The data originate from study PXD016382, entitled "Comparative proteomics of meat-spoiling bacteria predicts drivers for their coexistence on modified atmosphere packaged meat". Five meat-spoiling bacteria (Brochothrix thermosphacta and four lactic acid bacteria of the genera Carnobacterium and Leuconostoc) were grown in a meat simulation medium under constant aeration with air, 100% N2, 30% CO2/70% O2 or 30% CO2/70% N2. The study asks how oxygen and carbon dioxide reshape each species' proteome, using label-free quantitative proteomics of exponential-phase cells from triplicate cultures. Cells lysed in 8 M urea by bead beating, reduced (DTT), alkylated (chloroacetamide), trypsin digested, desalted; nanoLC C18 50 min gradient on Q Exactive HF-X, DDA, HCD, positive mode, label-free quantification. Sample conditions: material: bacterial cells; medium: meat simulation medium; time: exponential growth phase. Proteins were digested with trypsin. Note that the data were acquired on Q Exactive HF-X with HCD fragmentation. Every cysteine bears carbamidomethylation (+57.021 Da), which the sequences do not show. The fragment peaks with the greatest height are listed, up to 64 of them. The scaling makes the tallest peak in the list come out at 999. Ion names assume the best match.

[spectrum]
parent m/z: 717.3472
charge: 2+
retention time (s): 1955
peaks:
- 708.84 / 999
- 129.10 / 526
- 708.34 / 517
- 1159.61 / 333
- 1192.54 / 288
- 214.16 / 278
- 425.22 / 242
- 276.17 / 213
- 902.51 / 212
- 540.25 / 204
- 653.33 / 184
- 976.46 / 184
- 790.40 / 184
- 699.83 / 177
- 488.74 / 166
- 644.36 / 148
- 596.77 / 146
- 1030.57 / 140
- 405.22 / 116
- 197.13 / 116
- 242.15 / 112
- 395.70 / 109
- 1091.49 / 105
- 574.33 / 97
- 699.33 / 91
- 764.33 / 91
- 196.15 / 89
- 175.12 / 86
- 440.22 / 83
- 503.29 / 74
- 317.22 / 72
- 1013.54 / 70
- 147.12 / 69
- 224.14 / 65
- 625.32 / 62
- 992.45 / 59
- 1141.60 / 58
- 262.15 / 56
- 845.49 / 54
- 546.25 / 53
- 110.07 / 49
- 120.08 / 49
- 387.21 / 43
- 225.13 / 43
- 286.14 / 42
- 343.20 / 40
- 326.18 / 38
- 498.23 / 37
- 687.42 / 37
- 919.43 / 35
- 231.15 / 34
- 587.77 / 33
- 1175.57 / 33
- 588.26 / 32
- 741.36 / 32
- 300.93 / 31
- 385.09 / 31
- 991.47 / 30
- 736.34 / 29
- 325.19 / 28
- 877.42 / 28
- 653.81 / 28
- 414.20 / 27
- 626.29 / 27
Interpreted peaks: 175.12 (y1); 262.15 (y2); 425.22 (y3); 540.25 (y4); 653.33 (y5); 790.40 (y6); 395.70 (y6 2+); 919.43 (y7); 976.46 (y8); 488.74 (y8 2+); 1091.49 (y9); 546.25 (y9 2+); 1192.54 (y10); 596.77 (y10 2+); 242.15 (b2); 343.20 (b3); 587.77 (y10-H2O 2+); 588.26 (y10-NH3 2+); 224.14 (b2-H2O); 225.13 (b2-NH3); 325.19 (b3-H2O); 326.18 (b3-NH3); 440.22 (b4-H2O); 498.23 (b5-NH3); 626.29 (b6-H2O); 764.33 (b7-NH3); 877.42 (b8-NH3); 991.47 (b9-H2O); 992.45 (b9-NH3); 214.16 (a2); 708.34 (parent-H2O 2+); 708.84 (parent-NH3 2+); 110.07 (imm H)
First choice: QLTDGEHIDYSR (almost certain)
Modifications: none
Bond coverage: 10 of 11
Taxon: Brochothrix thermosphacta
Another precursor seems to contribute: FKEQGGTIAGEGIK (2+, m/z 717.89): 147.12 (y1); 276.17 (b2); 317.22 (y3); 405.22 (b3); 503.29 (y5); 574.33 (y6); 687.42 (y7); 845.49 (y9); 902.51 (y10); 1030.57 (y11); 1159.61 (y12)